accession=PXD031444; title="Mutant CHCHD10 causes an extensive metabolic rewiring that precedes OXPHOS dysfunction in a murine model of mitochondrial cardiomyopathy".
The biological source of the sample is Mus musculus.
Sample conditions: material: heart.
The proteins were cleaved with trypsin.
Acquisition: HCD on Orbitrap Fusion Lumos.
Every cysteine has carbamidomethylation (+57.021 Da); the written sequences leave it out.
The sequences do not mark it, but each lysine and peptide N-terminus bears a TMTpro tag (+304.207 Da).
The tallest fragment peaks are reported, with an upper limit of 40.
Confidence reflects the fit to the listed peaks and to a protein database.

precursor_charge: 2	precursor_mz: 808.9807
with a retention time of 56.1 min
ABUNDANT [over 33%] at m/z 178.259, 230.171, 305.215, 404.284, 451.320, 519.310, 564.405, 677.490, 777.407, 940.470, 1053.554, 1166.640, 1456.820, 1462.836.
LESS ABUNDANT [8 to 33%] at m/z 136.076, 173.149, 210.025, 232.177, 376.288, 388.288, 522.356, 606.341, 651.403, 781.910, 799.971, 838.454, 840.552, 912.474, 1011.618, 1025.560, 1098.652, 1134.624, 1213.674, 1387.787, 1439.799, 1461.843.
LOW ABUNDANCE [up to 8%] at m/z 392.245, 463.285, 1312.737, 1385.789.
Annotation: y1 +K 451.320, y2 +L 564.405, y3 +I 677.490, y4 +Y 840.552, y6 +GN 1011.618, y7 +S 1098.652, y8 +D 1213.674, b1 +V 404.284, b2 +D 519.310, b3 +S 606.341, b5 +GN 777.407, b6 +Y 940.470, b7 +I 1053.554, b8 +L 1166.640, a1 376.288, a6 912.474, a7 1025.560, precursor-H2O(2+) 799.971, Imm-Y 136.076, cleaved tag 305.215
Proposed sequence: VDSGNYILK
Posterior probability: 99%
Lower-ranked matches: none close
Chemical formula: C61[13C]14H123N13[15N]4O21 | Monoisotopic mass: 1615.9431 Da | Error: +2.3 ppm | Backbone bonds with an ion: 7 of 8 | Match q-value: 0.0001 | Measured neutral mass: 1615.947 Da